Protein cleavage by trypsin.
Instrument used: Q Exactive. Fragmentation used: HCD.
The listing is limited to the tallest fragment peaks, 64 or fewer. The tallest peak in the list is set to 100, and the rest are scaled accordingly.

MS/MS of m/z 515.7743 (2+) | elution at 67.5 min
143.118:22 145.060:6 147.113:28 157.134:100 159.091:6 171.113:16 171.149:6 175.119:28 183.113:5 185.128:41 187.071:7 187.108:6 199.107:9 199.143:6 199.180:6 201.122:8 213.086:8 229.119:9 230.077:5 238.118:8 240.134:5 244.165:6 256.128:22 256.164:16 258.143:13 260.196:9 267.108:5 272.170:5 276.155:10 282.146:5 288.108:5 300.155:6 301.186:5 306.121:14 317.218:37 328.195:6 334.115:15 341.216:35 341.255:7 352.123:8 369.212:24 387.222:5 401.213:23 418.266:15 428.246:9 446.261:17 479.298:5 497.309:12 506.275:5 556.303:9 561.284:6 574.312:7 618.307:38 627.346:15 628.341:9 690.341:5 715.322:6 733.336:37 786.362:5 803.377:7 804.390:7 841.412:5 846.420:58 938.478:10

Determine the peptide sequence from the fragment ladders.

Precursor m/z = 515.7743, charge = 2+, neutral mass = 1029.534 Da.

In the y series, reading runs from the C-terminus and begins at water plus a proton (19.018):
y1 147.113: +128.095 = K
y2 276.155: +129.042 = E
y4 446.261: +170.106 = a gap that may be A + V, or G + L/I (this step gives no order)
y5 561.284: +115.023 = tentatively D
y6 618.307: +57.023 = G
y7 733.336: +115.029 = D
y8 846.420: +113.084 = L/I
Step from the final y ion to the whole peptide (MH+): 184.12 = a gap that may be A + L/I (this step gives no order)

Partial sequence: {184.12}LDG{115.023}{170.106}EK. L stands for leucine or isoleucine, which have the same mass.

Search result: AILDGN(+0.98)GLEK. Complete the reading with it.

184.12: AI, 184.121 by calculation
115.023: N(+0.98), 115.027 by calculation
170.106: GL, 170.106 by calculation
Total: 1029.534 Da calculated, 1029.534 Da from the precursor.

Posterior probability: 99%
Peak identities: 147.113 [y1]; 276.155 [y2]; 446.261 [y4]; 561.284 [y5]; 618.307 [y6]; 733.336 [y7]; 846.420 [y8]; 185.128 [b2]; 258.143 [y2-H2O]; 428.246 [y4-H2O]; 715.322 [y7-H2O]; 157.134 [a2]; 143.118 [int(GL-CO)]; 171.113 [int(GL)]; 201.122 [int(LD-CO)]; 229.119 [int(LD)]; 230.077 [int(GN(+0.98)G)]; 282.146 [int(GLE-H2O)]; 300.155 [int(GLE)]